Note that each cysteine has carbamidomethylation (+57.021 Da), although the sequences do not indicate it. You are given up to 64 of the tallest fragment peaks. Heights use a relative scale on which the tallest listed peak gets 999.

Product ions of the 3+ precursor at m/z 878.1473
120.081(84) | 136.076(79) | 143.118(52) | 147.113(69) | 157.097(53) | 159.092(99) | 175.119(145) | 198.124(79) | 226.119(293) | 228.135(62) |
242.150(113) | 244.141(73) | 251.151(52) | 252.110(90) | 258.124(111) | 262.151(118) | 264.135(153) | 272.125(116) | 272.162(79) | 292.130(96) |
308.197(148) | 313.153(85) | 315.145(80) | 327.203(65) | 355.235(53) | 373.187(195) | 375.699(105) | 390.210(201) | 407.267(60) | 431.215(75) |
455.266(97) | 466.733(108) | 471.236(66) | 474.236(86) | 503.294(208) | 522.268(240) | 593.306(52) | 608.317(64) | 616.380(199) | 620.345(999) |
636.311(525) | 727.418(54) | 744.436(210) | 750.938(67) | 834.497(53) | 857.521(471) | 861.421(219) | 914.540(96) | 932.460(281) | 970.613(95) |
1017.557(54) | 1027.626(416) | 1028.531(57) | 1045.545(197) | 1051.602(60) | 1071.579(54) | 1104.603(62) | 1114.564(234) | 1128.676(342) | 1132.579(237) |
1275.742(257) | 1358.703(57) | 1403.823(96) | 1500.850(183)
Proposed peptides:
1. [+43.0058]-DIIHNPQALSPQFTGILQLLQSR	99%
Error: +2.6 ppm | Share of listed intensity explained: 68% | Backbone bonds with an ion: 18 of 22 | Organism: Homo sapiens | Neutral mass: 2631.420 Da | Order taken from the database: D1-I2, I3-H4, P6-Q7, P11-Q12
Matched peaks:
  636.311 b5
  857.521 y7
  1027.626 y9
  1128.676 y10
  226.119 int(PQ)
  932.460 b8
  1275.742 y11
  522.268 b4
  1132.579 b10
  1114.564 b10-H2O
  861.421 b7
  744.436 y6
  503.294 y4
  390.210 y3
  616.380 y5
  1045.545 b9
  373.187 y3-NH3
  1500.850 y13
  175.119 y1
  262.151 y2
  272.125 b2
  242.150 int(LQ)
  466.733 b8^2
  970.613 y8
  252.110 int(HN)
  474.236 int(PQFT)
  313.153 int(SPQ)
  120.081 imm(F)
  272.162 int(ALS)
  198.124 int(PQ-CO)
  431.215 b7^2
  244.141 y2-H2O
  750.938 y13^2
  608.317 a5
  355.235 int(ILQ)
  251.151 int(IH)

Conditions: The sample under study is from Homo sapiens. Sample details: clinical group: histologically normal; time: adult; material: monocytes; extract: basic reversed-phase peptide fractionation; method: basic reversed-phase fractionation, LTQ Orbitrap Elite; fraction: 06. Enzyme used for proteolysis: trypsin. Tandem mass spectra were obtained by HCD.